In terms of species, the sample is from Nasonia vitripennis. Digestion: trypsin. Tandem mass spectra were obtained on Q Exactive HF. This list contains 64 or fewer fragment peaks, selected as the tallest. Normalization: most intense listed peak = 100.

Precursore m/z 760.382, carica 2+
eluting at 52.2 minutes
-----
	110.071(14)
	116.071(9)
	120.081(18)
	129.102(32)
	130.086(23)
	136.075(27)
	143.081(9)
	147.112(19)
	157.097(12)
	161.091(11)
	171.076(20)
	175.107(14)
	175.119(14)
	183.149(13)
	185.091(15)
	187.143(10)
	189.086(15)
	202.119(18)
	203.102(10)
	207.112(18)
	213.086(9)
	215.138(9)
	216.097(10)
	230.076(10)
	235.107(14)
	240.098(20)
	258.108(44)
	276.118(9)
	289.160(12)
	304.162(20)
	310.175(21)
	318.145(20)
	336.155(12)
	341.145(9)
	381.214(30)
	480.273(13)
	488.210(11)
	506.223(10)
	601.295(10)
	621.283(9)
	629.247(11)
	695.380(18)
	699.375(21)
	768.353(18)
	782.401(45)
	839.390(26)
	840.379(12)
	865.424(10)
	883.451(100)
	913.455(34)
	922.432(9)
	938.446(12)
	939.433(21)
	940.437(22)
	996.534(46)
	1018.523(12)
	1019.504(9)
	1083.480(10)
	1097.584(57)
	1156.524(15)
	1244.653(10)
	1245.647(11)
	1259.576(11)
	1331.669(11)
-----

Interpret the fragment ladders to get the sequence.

Since the precursor at m/z 760.382 has charge 2+, its neutral mass is 1518.749 Da.

y series, read from the C-terminus, beginning at water plus a proton (19.018):
y1 147.112: +128.094 = K
y2 310.175: +163.063 = Y
y3 381.214: +71.039 = A
y4 480.273: +99.059 = V
y6 695.380: +215.107 = a gap that could be K + S, or N + T, or Q + S
y7 782.401: +87.021 = S
y8 883.451: +101.050 = T
y9 996.534: +113.083 = L/I
y10 1097.584: +101.050 = T
y11 1244.653: +147.069 = F
y12 1331.669: +87.016 = S
MH+ minus the last y ion: 188.09 = a gap that could be S + T

We read the b series from the N-terminus, starting from a proton (1.007):
b2 189.086: +188.079 = a gap that could be G + M, or S + T
b3 276.118: +87.032 = S

Together the steps give [188.079]SFTLTS[215.107]VAYK, with each open stretch written as its mass. Each L may be isoleucine.

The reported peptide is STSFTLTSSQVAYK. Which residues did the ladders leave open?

ST accounts for the 188.079 gap (calc. 188.080).
SQ accounts for the 215.107 gap (calc. 215.091).
Peptide mass: 1518.757 Da (calculated).

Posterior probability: 0.90
What each peak is:
120.081,F immonium
129.102,y1-H2O
130.086,y1-NH3
136.075,Y immonium
147.112,y1
161.091,a2
171.076,b2-H2O
187.143,internal TL-CO
189.086,b2
207.112,internal SF-CO
215.138,internal TL
216.097,internal SQ
235.107,internal SF
258.108,b3-H2O
276.118,b3
310.175,y2
318.145,internal TSF-H2O
336.155,internal TSF
381.214,y3
480.273,y4
506.223,b5-H2O
695.380,y6
782.401,y7
883.451,y8
996.534,y9
1097.584,y10
1244.653,y11
1245.647,y11 13C
1331.669,y12